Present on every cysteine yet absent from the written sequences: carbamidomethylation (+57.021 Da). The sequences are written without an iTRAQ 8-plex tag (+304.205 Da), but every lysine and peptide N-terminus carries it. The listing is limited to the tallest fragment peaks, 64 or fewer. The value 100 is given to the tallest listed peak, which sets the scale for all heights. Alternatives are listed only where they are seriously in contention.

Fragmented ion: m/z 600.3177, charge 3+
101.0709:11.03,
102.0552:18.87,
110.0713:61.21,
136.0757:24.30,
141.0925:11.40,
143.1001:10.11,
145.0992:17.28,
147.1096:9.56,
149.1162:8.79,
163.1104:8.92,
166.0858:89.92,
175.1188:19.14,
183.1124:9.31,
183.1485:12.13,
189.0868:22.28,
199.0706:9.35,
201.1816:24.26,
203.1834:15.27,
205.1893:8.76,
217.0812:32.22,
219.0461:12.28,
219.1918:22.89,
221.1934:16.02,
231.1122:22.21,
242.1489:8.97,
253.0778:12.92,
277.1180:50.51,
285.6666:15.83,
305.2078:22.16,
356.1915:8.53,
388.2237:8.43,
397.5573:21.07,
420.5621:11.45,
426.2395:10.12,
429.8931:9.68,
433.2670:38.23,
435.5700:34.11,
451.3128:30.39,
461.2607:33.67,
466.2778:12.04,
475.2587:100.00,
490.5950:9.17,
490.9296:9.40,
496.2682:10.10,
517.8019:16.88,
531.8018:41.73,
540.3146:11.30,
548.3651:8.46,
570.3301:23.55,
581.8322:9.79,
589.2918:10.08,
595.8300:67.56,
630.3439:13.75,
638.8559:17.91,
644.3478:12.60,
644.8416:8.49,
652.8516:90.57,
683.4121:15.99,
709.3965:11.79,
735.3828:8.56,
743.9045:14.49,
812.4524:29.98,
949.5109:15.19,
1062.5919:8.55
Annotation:
- 166.0858: y1
- 433.2670: b1
- 570.3301: b2
- 285.6666: b2++
- 683.4121: b3
- 812.4524: b4
- 949.5109: b5
- 475.2587: b5++
- 1062.5919: b6
- 531.8018: b6++
- 595.8300: b7++
- 652.8516: b8++
- 709.3965: b9++
- 277.1180: y2-H2O
- 743.9045: b10-H2O++
- 189.0868: int. SE-CO
- 199.0706: int. SE-H2O
- 217.0812: int. SE
- 242.1489: int. LQ
- 356.1915: int. LQN
- 101.0709: immonium Q
- 102.0552: immonium E
- 110.0713: immonium H
Ranked matches:
- QHIEHLQNISEF (99%)
Monoisotopic mass: 1797.9317 Da
Error: -0.2 ppm
Cleavages seen: 10 of 11
Protein match: Beta-thymosin 3 (C7M84_021315, A0A423U8V3)
Taxon: Penaeus vannamei
Stretches of unproven order: S10-E11

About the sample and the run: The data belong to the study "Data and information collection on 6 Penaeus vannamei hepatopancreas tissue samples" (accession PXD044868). Origin (species): Penaeus vannamei. Conditions of this sample: material: hepatopancreas; treatment: white spot syndrome virus infection; time: 12 h post infection. The sample was digested using trypsin. Data were collected on Q Exactive HF.